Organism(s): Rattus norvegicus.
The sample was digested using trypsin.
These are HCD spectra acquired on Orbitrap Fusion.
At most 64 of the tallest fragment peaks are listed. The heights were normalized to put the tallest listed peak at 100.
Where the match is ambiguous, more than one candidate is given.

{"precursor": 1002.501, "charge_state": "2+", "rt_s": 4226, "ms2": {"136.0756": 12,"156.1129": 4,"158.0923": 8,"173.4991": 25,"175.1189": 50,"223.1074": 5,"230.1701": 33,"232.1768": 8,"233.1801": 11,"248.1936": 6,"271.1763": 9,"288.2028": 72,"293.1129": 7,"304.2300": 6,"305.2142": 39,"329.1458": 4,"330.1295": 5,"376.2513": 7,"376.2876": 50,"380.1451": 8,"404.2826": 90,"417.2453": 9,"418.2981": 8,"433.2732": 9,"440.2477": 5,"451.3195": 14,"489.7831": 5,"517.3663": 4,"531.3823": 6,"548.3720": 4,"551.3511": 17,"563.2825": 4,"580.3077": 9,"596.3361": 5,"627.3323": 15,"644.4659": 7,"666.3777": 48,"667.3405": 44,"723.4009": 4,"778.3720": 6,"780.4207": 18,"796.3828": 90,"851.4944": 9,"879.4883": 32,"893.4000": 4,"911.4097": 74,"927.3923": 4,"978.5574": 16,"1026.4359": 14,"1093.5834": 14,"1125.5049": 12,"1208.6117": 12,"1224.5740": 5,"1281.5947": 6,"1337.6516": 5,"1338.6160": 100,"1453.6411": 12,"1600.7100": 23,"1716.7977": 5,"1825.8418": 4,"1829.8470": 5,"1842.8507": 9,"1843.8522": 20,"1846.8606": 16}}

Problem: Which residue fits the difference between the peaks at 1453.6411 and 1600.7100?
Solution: The gap amounts to 147.0689; the matching residue is phenylalanine (F) at residue mass 147.0684.

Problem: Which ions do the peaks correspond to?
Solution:
175.1189 → y1
288.2028 → y2
417.2453 → y3
580.3077 → y4
667.3405 → y5
796.3828 → y6
911.4097 → y7
1026.4359 → y8
1125.5049 → y9
1224.5740 → y10
1281.5947 → y11
1338.6160 → y12
1453.6411 → y13
1600.7100 → y14
404.2826 → b1
551.3511 → b2
666.3777 → b3
723.4009 → b4
780.4207 → b5
879.4883 → b6
978.5574 → b7
1093.5834 → b8
1208.6117 → b9
1337.6516 → b10
1716.7977 → b13
158.0923 → y1-NH3
271.1763 → y2-NH3
563.2825 → y4-NH3
778.3720 → y6-H2O
893.4000 → y7-H2O
376.2876 → a1
851.4944 → a6
293.1129 → internal YE
329.1458 → internal DGGV
330.1295 → internal VDD
380.1451 → internal ESY
136.0756 → imm(Y)
305.2142 → whole tag

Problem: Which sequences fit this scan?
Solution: [TMTpro]-VFDGGVVDDESYEIR, very strong, 99%

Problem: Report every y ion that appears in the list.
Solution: y1, y2, y3, y4, y5, y6, y7, y8, y9, y10, y11, y12, y13 and y14.